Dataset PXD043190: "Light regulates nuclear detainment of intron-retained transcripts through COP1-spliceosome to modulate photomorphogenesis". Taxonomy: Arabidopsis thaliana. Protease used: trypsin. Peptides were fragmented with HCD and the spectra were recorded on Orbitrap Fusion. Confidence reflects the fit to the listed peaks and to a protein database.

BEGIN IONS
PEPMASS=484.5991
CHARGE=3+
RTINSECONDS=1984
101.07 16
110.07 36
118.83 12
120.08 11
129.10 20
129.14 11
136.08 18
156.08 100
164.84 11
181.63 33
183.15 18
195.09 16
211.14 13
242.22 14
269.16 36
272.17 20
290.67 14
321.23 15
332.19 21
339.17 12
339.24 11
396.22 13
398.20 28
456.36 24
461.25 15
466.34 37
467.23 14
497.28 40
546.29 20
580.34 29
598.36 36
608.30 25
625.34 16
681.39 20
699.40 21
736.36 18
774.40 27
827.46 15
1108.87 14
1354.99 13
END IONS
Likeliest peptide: KPLTGTTQQVEIH
Estimated confidence: near certain
Formula: C63H106N18O21
Monoisotopic mass: 1450.7780 Da
Explained intensity: 57%
Cleavage: one end was not made by the enzyme
Peak identities:
| m/z | ion |
|---|---|
| 101.07 | imm. Q |
| 110.07 | imm. H |
| 156.08 | y1 |
| 183.15 | internal PL-CO |
| 211.14 | internal PL |
| 269.16 | y2 |
| 290.67 | b6-H2O++ |
| 321.23 | b3-H2O |
| 339.24 | b3 |
| 398.20 | y3 |
| 497.28 | y4 |
| 580.34 | b6-H2O |
| 598.36 | b6 |
| 608.30 | y5-NH3 |
| 625.34 | y5 |
| 681.39 | b7-H2O |
| 699.40 | b7 |
| 736.36 | y6-NH3 |
| 827.46 | b8 |